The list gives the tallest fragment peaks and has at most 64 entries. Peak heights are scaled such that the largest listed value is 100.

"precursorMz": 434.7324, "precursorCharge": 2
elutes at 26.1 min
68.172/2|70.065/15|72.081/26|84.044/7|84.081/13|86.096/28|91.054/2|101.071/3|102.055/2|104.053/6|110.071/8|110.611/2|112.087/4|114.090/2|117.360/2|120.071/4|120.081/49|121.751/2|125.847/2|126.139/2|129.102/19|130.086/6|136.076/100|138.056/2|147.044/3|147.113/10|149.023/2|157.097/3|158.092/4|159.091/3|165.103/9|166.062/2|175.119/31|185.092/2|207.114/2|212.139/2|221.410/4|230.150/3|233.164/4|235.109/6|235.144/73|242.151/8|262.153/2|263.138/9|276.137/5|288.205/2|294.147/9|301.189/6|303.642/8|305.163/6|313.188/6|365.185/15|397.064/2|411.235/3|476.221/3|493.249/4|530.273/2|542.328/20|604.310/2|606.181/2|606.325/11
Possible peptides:
- YVLQAM(+15.99)K: 0.99
PTMs: oxidation on M6; Theoretical neutral mass: 867.4524 Da; Precursor mass error: -2.5 ppm; Bonds covered: 5 of 6; Taxon: Homo sapiens; Precursor neutral mass: 867.450 Da; Order not shown by the fragments: Y1-V2
Fragment ions: 147.113: y1 | 294.147: y2 | 365.185: y3 | 493.249: y4 | 606.325: y5 | 263.138: b2 | 129.102: y1-H2O | 130.086: y1-NH3 | 230.150: y2-CH4SO | 276.137: y2-H2O | 301.189: y3-CH4SO | 476.221: y4-NH3 | 542.328: y5-CH4SO | 235.144: a2 | 242.151: int. LQ | 313.188: int. LQA | 72.081: imm. V | 84.044: imm. Q-NH3 | 84.081: imm. K-NH3 | 86.096: imm. L/I | 101.071: imm. Q | 104.053: imm. M | 136.076: imm. Y

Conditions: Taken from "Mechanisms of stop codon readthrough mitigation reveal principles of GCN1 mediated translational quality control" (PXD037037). Species in the dataset: Caenorhabditis elegans and Homo sapiens. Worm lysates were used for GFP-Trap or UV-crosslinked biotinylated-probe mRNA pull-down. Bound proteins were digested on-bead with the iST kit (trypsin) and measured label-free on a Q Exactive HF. The digestion used trypsin. The instrument was Q Exactive HF, and the fragmentation method was HCD.